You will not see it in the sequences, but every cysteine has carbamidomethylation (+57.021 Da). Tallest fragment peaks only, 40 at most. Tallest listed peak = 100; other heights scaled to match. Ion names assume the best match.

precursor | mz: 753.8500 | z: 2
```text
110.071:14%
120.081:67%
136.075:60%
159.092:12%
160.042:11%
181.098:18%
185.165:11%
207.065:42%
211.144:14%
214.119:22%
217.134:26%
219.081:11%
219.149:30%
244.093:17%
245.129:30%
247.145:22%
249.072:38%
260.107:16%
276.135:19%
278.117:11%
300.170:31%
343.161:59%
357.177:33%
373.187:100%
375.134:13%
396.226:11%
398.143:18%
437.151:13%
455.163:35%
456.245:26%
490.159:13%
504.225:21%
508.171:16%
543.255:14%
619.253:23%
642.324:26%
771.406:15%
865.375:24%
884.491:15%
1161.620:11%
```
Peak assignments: y2 249.072; y4 508.171; y7 865.375; b2 214.119; b3 343.161; b4 456.245; b5 642.324; y4-H2O 490.159; int(NEI) 357.177; int(PFQ) 373.187; int(QMD) 375.134; int(PFQM) 504.225; int(NEIW) 543.255; int(PFQMD) 619.253; imm(F) 120.081; imm(W) 159.092
Proposed peptides:
#1 VNEIWLPFQMDD [confident, 99%]
Elemental formula: C69H99N15O21S; Theoretical neutral mass: 1505.6861 Da; Measured neutral mass: 1505.685 Da

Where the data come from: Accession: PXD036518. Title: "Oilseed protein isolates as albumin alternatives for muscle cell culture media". Alkaline extraction (pH 12.5), acid precipitation (pH 4.5), resolubilization at pH 7.2, 3 kDa ultrafiltration; DTT/IAA, S-trap trypsin digestion; nanoLC C18 100-min gradient, Orbitrap Exploris 480 DDA. Sample conditions: organism: Brassica napus; material: rapeseed protein isolate; extract: alkaline extraction, acid precipitation, soluble at pH 7.2, ultrafiltration 3 kDa. Digestion was done with trypsin. The mass spectrometer used was Orbitrap Exploris 480, with HCD as the fragmentation method.